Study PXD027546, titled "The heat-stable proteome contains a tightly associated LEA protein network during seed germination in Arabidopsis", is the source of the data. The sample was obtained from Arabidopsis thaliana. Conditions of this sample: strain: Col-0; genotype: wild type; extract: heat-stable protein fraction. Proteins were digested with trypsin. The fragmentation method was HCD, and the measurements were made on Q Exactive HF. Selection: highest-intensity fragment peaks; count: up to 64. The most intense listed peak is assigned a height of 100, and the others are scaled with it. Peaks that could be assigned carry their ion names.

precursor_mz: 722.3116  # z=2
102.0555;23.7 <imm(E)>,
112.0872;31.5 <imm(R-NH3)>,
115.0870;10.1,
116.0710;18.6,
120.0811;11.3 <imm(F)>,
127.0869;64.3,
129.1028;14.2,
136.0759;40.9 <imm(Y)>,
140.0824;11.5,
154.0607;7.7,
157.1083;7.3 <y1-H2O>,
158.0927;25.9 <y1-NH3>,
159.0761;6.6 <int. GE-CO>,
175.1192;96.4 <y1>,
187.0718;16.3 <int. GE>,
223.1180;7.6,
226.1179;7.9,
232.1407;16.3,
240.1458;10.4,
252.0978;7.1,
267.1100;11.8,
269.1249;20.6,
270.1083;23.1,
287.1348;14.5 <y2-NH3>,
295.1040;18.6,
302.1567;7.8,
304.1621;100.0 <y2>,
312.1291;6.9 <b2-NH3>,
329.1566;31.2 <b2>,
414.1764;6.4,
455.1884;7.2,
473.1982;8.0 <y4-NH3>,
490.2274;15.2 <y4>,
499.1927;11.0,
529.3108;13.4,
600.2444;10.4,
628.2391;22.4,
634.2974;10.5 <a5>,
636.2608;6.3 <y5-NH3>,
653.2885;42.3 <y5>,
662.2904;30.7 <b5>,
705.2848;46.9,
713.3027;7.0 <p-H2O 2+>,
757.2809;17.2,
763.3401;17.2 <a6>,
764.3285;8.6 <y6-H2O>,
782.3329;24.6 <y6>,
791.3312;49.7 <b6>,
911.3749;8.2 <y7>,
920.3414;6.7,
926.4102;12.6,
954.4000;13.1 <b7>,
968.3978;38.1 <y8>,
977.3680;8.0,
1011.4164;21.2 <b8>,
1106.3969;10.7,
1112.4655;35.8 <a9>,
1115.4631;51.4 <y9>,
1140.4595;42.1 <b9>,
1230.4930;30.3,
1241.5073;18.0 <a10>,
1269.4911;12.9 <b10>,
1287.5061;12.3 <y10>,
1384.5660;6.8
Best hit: RD[+57.0215]FGEEYGEER, probability 40%; else [+57.0215]-RDFGEEYGEER, probability 35%
Neutral mass: 1442.609 Da